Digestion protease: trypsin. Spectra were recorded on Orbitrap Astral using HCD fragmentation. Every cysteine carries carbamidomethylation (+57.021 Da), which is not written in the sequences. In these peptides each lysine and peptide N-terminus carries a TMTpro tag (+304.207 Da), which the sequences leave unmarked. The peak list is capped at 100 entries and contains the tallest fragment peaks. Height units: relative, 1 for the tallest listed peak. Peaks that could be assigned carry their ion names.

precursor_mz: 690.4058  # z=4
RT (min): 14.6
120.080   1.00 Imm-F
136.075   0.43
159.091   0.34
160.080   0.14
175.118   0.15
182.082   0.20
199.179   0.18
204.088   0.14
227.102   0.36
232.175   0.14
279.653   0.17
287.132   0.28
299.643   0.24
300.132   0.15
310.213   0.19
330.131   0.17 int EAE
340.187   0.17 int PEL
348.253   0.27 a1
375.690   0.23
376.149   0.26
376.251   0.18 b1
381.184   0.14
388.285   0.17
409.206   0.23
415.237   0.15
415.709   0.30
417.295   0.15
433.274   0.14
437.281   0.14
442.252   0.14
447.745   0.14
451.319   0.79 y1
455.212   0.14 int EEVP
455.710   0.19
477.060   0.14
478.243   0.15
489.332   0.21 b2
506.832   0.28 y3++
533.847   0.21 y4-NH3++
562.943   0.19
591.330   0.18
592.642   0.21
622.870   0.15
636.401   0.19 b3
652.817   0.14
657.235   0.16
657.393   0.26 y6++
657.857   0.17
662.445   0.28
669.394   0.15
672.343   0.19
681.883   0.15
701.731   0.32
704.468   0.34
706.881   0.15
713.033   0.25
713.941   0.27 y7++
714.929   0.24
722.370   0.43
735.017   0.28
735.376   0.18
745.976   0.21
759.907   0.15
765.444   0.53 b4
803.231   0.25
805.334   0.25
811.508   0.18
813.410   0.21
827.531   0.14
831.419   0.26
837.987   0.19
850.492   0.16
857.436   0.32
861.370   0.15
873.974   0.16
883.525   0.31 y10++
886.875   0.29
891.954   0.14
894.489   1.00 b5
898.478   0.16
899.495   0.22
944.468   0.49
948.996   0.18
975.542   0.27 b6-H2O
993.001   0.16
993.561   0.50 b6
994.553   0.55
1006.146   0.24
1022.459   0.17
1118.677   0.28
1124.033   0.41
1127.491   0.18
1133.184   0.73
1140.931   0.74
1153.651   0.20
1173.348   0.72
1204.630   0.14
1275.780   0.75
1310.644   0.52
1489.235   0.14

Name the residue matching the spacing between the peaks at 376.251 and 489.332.
Measured gap 113.081 versus residue mass 113.084: a match to leucine or isoleucine (L/I).

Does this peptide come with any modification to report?
Negative.

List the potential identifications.
* ALFEEVPELLTEAEKK [99%]

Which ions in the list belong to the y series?
y1, y3, y6, y7 and y10.

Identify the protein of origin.
Bifunctional purine biosynthesis protein ATIC (ATIC, P31939), residues 510 to 525.

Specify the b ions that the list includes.
b1, b2, b3, b4, b5 and b6.

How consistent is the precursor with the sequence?
By calculation the m/z is 690.4069, which means an error of -1.6 ppm.